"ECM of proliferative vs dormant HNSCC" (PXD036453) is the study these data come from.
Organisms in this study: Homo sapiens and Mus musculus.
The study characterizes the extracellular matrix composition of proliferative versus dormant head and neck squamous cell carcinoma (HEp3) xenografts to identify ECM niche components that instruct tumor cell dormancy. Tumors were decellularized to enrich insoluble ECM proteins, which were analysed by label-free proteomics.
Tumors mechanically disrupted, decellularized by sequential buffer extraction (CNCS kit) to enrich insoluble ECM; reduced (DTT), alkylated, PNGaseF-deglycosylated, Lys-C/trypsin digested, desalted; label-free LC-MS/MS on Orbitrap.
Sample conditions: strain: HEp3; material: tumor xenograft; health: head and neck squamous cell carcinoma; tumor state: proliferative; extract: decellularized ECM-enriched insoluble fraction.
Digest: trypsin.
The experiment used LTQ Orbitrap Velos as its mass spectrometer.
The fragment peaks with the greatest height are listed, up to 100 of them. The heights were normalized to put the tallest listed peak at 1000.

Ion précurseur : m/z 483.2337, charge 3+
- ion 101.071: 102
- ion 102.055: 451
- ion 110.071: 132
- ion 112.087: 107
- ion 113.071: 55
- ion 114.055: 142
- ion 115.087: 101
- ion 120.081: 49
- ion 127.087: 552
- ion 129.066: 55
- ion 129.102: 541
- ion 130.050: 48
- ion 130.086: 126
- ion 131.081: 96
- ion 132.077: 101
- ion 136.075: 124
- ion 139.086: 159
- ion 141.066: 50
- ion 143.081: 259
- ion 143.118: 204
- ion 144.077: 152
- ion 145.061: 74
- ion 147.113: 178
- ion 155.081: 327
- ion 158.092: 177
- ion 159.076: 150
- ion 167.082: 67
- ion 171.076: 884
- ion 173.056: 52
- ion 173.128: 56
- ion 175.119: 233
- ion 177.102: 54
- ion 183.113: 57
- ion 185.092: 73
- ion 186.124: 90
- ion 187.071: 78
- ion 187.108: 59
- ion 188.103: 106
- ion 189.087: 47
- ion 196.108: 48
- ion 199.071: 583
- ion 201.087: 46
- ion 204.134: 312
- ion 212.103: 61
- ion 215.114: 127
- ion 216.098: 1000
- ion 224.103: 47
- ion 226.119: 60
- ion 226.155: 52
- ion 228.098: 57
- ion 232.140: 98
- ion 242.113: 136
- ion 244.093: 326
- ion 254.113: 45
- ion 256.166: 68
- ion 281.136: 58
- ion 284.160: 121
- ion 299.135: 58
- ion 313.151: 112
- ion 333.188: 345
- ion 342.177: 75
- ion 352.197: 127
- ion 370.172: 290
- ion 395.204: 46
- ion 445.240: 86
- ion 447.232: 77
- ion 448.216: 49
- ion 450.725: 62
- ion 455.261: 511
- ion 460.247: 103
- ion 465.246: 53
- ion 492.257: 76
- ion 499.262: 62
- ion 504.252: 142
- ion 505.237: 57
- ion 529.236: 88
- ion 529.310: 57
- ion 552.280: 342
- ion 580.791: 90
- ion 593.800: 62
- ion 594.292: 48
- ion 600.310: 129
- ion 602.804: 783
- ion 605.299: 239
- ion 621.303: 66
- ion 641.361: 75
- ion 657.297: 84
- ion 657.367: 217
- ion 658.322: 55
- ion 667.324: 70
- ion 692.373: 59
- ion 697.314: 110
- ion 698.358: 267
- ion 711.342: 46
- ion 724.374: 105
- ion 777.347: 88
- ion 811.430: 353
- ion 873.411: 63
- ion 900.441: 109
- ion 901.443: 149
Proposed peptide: (+57.02)-GETGLRGDTGNTGR
Est. probability: 0.90
Monoisotopic mass: 1446.6811 Da
Precursor error: -1.3 ppm
Intensity explained: 31%
Bond coverage: 10 of 13
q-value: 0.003
Protein: Collagen alpha-2(I) chain (Col1a2, Q01149)
Location: 664-677
Taxon: Mus musculus
Residues whose order the peaks leave open: G4-R6, G7-D8
Marked peaks: 102.055 [immonium E], 112.087 [immonium R-NH3], 158.092 [y1-NH3], 175.119 [y1], 215.114 [y2-NH3], 216.098 [a2], 232.140 [y2], 244.093 [b2], 333.188 [y3], 447.232 [y4], 504.252 [y5], 552.280 [y11²⁺], 593.800 [y12-H2O²⁺], 594.292 [y12-NH3²⁺], 602.804 [y12²⁺], 605.299 [y6], 658.322 [y13-H2O²⁺], 667.324 [y13²⁺], 711.342 [b7-NH3], 777.347 [y8]